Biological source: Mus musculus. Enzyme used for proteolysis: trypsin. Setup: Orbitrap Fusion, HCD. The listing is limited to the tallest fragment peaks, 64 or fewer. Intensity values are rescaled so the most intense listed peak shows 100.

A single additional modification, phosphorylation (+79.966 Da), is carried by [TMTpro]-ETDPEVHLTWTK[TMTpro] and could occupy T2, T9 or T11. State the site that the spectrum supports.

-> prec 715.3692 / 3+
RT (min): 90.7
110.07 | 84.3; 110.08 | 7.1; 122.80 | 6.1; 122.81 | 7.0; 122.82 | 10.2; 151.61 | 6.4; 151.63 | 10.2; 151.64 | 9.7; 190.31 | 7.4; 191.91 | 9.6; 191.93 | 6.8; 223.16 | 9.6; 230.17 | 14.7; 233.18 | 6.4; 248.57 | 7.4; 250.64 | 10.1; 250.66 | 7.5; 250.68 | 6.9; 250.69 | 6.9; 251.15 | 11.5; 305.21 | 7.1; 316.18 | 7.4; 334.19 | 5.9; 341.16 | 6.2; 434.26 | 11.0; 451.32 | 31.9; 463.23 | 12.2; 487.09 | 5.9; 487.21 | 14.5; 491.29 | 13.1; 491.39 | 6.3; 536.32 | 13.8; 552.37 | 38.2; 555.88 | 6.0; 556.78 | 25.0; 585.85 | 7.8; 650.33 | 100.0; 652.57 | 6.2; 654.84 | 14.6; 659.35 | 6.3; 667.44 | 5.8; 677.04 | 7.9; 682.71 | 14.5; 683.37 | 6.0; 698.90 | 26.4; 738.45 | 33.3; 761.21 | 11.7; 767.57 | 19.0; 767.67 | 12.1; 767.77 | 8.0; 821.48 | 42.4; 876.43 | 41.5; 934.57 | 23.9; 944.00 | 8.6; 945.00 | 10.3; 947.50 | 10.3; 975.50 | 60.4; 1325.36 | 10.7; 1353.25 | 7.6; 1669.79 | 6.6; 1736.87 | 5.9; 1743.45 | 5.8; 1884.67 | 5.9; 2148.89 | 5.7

It sits on T9: [TMTpro]-ETDPEVHLT[Phospho]WTK[TMTpro]. On the basis of y2 at 552.37 and y3 at 738.45, the site that fits is T9, not T11. Agreement with b3 at 650.33, b5 at 876.43 and b6 at 975.50 is found for T9 but not for T2.

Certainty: confident
What each peak is: 110.07 is imm. H, 223.16 is internal HL-CO, 251.15 is internal HL, 305.21 is tag ion, 434.26 is b1, 451.32 is y1, 463.23 is internal PEVH, 536.32 is y6-H3PO4^2+, 552.37 is y2, 556.78 is b7^2+, 585.85 is y7-H3PO4^2+, 650.33 is b3, 654.84 is b9-H3PO4^2+, 682.71 is p-H3PO4^3+, 698.90 is y9-H3PO4^2+, 738.45 is y3, 821.48 is y4-H3PO4, 876.43 is b5, 934.57 is y5-H3PO4, 947.50 is a6, 975.50 is b6